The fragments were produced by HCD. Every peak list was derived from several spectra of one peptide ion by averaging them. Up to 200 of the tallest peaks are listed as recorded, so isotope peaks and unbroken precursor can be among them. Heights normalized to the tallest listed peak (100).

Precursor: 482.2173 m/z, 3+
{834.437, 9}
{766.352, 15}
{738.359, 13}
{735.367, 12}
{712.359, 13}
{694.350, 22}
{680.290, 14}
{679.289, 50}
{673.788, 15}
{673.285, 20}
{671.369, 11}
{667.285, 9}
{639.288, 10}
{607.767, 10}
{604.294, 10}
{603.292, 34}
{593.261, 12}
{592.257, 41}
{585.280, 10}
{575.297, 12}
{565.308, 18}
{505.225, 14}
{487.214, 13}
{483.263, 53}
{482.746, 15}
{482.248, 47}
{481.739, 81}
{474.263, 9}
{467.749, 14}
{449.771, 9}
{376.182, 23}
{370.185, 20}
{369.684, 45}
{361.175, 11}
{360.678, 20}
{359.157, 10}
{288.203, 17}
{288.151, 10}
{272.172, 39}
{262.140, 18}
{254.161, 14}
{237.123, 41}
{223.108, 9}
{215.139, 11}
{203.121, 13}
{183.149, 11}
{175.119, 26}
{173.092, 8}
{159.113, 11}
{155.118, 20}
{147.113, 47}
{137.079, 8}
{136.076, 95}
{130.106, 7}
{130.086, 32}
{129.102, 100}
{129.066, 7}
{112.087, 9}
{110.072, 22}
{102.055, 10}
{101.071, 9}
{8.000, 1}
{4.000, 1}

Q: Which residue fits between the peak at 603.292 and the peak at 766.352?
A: Subtraction gives 163.060, which matches the residue mass of tyrosine (Y) (163.063).

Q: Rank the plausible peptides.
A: VMRESYSSENDK
Match probability: 99%
Close rivals: none found

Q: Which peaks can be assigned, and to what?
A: 102.06 = Imm-E | 112.09 = Imm-R-NH3 | 129.10 = y1-H2O | 130.09 = y1-NH3 | 130.11 = y1-H2O isotope | 136.08 = Imm-Y | 137.08 = Imm-Y isotope | 147.11 = y1 | 203.12 = a2 | 262.14 = y2 | 288.15 = internal MR | 359.16 = y3-NH3 | 376.18 = y3 | 487.21 = y4-H2O | 505.23 = y4 | 575.30 = a5 | 585.28 = b5-H2O | 592.26 = y5 | 593.26 = y5 isotope | 603.29 = b5 | 604.29 = b5 isotope | 607.77 = y10²⁺ | 673.29 = y11²⁺ | 673.79 = y11²⁺ isotope | 679.29 = y6 | 680.29 = y6 isotope | 738.36 = a6 | 766.35 = b6

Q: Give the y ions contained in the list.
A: y1, y2, y3, y4, y5, y6, y10 and y11.